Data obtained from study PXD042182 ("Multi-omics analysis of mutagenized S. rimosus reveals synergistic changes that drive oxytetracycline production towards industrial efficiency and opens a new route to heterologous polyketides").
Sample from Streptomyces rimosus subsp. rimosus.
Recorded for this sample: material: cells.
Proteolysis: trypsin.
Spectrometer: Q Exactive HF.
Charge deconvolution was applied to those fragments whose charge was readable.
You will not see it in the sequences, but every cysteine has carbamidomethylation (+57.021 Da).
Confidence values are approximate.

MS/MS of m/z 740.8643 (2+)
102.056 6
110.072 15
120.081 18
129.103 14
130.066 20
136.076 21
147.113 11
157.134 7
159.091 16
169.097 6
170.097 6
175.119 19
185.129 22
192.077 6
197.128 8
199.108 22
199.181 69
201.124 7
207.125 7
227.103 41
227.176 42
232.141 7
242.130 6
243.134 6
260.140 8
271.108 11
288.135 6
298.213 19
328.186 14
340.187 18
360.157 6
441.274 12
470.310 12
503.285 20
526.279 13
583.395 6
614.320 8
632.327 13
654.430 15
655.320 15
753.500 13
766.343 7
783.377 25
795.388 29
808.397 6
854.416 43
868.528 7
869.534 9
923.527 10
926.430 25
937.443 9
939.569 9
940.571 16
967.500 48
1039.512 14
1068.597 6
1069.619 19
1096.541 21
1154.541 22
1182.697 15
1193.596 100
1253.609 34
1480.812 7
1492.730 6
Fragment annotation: y1 at 175.119, y2 at 232.141, y4 at 526.279, y5 at 655.320, y6 at 783.377, y7 at 854.416, y8 at 967.500, y9 at 1096.541, y10 at 1193.596, b2 at 288.135, b7-H2O at 808.397, b8-H2O at 937.443, a2 at 260.140, PEL internal at 340.187, imm E at 102.056, imm F at 120.081, imm W at 159.091
Interpretation: WTPELAQEFFGR
Probability correct: 0.99
Mods: none
Molecular formula: C70H97N17O19
Share of listed intensity explained: 35%
Cleavages seen: 9 of 11
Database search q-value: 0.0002
Protein match: DUF885 domain-containing protein (SRIMR7_37235, A0ABY3ZEA7)
Position in protein: 478-489
Neutral mass: 1479.714 Da